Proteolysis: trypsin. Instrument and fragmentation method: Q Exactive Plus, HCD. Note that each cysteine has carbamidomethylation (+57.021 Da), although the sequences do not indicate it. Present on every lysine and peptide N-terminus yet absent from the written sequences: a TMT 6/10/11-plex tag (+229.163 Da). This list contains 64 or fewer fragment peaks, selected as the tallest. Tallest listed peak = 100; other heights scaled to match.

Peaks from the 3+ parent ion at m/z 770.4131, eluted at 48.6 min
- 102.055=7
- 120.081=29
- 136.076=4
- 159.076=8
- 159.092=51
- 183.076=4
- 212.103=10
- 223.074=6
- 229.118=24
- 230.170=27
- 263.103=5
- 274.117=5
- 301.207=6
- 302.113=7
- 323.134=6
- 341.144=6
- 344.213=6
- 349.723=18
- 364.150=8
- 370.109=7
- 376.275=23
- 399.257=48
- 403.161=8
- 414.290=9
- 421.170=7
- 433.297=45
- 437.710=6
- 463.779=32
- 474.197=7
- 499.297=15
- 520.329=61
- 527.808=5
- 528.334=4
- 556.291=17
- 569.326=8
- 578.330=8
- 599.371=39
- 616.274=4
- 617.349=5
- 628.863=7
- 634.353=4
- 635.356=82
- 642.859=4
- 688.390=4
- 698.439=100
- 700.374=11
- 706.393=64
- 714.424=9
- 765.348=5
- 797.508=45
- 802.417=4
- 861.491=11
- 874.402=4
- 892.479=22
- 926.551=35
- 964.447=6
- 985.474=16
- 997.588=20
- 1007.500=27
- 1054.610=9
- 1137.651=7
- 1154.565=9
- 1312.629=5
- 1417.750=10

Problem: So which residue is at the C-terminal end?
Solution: K (lysine).

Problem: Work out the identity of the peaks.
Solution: y1 at 376.275, y2 at 433.297, y3 at 520.329, y4 at 635.356, y5 at 706.393, y6 at 892.479, y7 at 1007.500, y8 at 1154.565, y10 at 1312.629, b1 at 301.207, b2 at 414.290, b4 at 528.334, b5 at 599.371, b6 at 698.439, b7 at 797.508, b8 at 926.551, b9 at 997.588, b10 at 1054.610, b13 at 1417.750, y4-18 at 617.349, b11-18 at 1137.651, int GT at 159.076, int VE at 229.118, int FD at 263.103, int DW-28 at 274.117, int DW at 302.113, int TFD at 364.150, int GTFD at 421.170, E immonium at 102.055, F immonium at 120.081, W immonium at 159.092, cleaved tag at 230.170

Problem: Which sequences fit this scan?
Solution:
#1 AIGGAVVEAGTFDWADSGK | almost certain

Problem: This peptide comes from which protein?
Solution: Aminotransferase class V-fold PLP-dependent enzyme (E8L03_00025, A0ABX6N9W3), residues 215 to 233 (other genes whose proteins hold it: 1).